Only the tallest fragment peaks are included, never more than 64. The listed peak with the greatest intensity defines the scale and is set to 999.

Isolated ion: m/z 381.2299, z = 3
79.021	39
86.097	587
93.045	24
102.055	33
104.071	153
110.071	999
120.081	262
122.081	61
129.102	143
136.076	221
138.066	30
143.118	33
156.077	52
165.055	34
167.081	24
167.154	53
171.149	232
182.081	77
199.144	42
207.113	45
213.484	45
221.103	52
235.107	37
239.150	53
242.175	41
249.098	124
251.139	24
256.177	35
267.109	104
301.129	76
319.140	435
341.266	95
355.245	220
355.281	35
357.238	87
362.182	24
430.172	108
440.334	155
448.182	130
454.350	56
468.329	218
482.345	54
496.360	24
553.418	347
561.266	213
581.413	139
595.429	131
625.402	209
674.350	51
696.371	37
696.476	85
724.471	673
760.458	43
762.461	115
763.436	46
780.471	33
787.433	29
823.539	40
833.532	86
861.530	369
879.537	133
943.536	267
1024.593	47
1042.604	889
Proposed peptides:
#1 VVRILLEHY 50%
#2 VVRLLLEHY 50%
Mass alone cannot separate the I and L versions.
Explained peaks, taking the likeliest candidate:
- 86.097: imm. L/I
- 102.055: imm. E
- 110.071: imm. H
- 136.076: imm. Y
- 171.149: a2
- 182.081: y1
- 199.144: b2
- 249.098: internal EH-H2O
- 256.177: internal VR
- 267.109: internal EH
- 301.129: y2-H2O
- 319.140: y2
- 355.245: b3
- 430.172: y3-H2O
- 440.334: a4
- 448.182: y3
- 468.329: b4
- 482.345: internal VRIL
- 496.360: internal RILL
- 553.418: a5
- 561.266: y4
- 581.413: b5
- 674.350: y5
- 787.433: y6
- 823.539: b7
- 943.536: y7
- 1024.593: y8-H2O
- 1042.604: y8

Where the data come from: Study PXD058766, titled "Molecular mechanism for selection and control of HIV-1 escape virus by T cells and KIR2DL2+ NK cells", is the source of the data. Species listed for the study: Homo sapiens and Human immunodeficiency virus 1. Recorded for this sample: strain: CD4.221-C*12:02; material: B lymphoblastoid cells; treatment: HIV-1 NL4-3 PolV472A infection; genotype: virus Pol V472A mutant; time: 3 days post infection; extract: HLA class I peptides (W6/32 immunoprecipitation); fraction: odd fraction pool. The peptides were analyzed without enzymatic digestion. These spectra were measured on Q Exactive HF.